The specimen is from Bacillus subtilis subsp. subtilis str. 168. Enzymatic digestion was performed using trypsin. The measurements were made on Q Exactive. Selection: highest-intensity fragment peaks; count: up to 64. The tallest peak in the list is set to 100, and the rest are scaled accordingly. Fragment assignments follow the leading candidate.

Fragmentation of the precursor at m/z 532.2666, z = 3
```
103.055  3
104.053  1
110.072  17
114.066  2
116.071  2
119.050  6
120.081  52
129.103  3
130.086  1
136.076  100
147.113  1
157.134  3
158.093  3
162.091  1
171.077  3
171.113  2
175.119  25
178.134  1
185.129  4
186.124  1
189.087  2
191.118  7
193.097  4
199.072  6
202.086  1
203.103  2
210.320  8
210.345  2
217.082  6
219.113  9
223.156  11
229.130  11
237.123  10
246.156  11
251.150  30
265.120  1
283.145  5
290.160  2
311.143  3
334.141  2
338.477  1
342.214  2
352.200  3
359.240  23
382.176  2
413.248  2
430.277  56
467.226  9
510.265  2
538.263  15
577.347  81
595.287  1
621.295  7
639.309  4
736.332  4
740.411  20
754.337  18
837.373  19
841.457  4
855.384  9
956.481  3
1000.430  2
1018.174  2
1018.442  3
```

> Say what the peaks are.
175.12 -> y1 +R; 246.16 -> y2 +A; 359.24 -> y3 +I; 430.28 -> y4 +A; 577.35 -> y5 +F; 740.41 -> y6 +Y; 841.46 -> y7 +T; 956.48 -> y8 +D; 251.15 -> b2 +HL; 352.20 -> b3 +T; 467.23 -> b4 +D; 538.26 -> b5 +A; 639.31 -> b6 +T; 754.34 -> b7 +D; 855.38 -> b8 +T; 1018.44 -> b9 +Y; 158.09 -> y1-NH3; 229.13 -> y2-NH3; 342.21 -> y3-NH3; 413.25 -> y4-NH3; 621.30 -> b6-H2O; 736.33 -> b7-H2O; 837.37 -> b8-H2O; 1000.43 -> b9-H2O; 223.16 -> a2; 510.27 -> a5; 157.13 -> internal AI-CO; 185.13 -> internal AI; 189.09 -> internal TD-CO; 191.12 -> internal FA-CO; 199.07 -> internal TD-H2O; 217.08 -> internal TD; 219.11 -> internal FA; 237.12 -> internal TY-CO; 265.12 -> internal TY; 382.18 -> internal YFA; 110.07 -> imm. H; 120.08 -> imm. F; 136.08 -> imm. Y

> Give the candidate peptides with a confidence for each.
1. HLTDATDTYFAIAR (confident, 99%)

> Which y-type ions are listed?
y1, y2, y3, y4, y5, y6, y7 and y8.

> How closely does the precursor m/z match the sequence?
Calc. m/z 532.2669, error -0.5 ppm.

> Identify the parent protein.
5-methyltetrahydropteroyltriglutamate--homocysteine methyltransferase (metE, P80877), residues 87 to 100.

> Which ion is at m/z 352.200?
Ion: b3. m/z: 352.200. Corresponds to the first 3 residues (HLT), charge 1+.